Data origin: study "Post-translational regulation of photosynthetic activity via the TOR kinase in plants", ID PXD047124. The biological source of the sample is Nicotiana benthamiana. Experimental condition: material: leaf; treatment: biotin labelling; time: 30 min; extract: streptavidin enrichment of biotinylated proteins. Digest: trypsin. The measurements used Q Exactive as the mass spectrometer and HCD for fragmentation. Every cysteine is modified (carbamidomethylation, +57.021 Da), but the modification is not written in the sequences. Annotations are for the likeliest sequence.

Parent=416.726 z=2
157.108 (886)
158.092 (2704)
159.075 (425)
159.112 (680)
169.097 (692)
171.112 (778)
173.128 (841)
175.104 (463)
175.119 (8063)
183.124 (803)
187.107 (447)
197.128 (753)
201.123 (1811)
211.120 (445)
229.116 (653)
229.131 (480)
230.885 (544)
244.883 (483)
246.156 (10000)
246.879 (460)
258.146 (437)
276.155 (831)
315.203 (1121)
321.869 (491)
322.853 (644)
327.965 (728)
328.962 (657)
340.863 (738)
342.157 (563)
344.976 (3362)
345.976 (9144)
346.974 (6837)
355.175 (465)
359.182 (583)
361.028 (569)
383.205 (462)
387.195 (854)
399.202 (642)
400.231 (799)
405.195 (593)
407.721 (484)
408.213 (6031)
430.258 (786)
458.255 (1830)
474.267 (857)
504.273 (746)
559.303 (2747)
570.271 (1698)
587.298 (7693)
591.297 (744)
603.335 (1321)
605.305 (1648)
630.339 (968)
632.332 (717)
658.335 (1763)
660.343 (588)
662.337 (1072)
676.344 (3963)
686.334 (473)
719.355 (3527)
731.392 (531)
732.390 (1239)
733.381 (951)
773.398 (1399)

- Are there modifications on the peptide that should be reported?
  None to report.

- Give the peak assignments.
  175.119 is y1; 246.156 is y2; 474.267 is y4; 605.305 is y5; 676.344 is y6; 359.182 is b3; 458.255 is b4; 587.298 is b5; 658.335 is b6; 157.108 is y1-H2O; 158.092 is y1-NH3; 229.131 is y2-NH3; 211.120 is b2-NH3; 342.157 is b3-NH3; 570.271 is b5-NH3; 430.258 is a4; 559.303 is a5; 630.339 is a6; 407.721 is prec-H2O²⁺; 408.213 is prec-NH3²⁺

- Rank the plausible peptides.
  RAMVEAR
Estimated probability: 0.99

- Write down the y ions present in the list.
  y1, y2, y4, y5 and y6.